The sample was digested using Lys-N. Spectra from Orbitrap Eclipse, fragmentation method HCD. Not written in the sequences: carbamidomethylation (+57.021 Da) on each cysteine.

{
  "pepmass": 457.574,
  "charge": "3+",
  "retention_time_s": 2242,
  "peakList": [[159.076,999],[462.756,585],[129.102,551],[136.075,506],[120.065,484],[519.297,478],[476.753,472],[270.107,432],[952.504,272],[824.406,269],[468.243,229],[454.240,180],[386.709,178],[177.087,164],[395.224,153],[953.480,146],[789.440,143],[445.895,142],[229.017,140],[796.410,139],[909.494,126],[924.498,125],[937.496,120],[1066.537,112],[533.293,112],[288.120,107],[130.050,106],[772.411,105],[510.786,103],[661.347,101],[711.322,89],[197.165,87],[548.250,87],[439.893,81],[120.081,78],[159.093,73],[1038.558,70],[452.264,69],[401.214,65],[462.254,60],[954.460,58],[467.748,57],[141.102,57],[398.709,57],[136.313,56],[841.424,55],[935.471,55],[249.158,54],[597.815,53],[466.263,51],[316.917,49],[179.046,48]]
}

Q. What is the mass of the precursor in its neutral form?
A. It is 1369.700 Da, since (m/z − 1.00728) × 3 gives that value.

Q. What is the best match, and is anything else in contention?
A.
  KLNRYNYIEGT (confidence 99%)

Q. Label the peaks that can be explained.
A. y1 (120.065), immonium Y (136.075), y2-H2O (159.076), y2 (177.087), y3-H2O (288.120), b6-NH3^2 (386.709), b6^2 (395.224), b7-H2O^2 (467.748), b7-NH3^2 (468.243), b7^2 (476.753), b8^2 (533.293), b9^2 (597.815), b6-NH3 (772.411), b6 (789.440), a7 (924.498), b7-NH3 (935.471), b7 (952.504)